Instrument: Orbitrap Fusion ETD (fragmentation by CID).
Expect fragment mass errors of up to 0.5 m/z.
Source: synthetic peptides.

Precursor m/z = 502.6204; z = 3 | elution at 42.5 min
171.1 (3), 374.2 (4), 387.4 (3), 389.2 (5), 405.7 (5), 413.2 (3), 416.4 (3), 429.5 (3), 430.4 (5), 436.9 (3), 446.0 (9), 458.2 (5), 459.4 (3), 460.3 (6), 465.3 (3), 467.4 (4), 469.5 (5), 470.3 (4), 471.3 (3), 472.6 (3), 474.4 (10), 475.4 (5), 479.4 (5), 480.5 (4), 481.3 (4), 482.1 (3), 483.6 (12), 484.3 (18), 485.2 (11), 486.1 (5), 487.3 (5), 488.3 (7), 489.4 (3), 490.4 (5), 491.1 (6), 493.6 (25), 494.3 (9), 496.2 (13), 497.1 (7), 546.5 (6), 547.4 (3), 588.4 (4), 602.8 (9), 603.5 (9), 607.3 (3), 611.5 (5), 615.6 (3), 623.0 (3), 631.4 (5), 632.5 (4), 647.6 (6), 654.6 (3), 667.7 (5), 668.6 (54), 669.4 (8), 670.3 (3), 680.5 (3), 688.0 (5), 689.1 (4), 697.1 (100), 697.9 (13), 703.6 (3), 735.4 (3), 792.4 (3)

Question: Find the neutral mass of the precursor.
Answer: 1504.839 Da; that is (m/z − 1.00728) times 3.

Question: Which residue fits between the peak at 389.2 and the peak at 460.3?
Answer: The spacing comes out at 71.1. That corresponds to alanine (A), residue mass 71.0.

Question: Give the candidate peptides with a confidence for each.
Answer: IGMLKVEFQALEK, 99%

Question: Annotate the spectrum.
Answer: 171.1 is b2 | 389.2 is y3 | 446.0 is y11+++ | 460.3 is y4 | 588.4 is y5 | 602.8 is y10++ | 668.6 is y11++ | 697.1 is y12++ | 735.4 is y6

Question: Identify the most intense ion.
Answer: m/z 697.1 is labelled y12++, which refers to the last 12 residues (GMLKVEFQALEK), charge 2+.

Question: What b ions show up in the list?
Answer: b2.

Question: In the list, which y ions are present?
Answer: y3, y4, y5, y6, y10, y11 and y12.

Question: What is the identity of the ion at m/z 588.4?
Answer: The signal at m/z 588.4 is annotated y5: the last 5 residues (QALEK), charge 1+.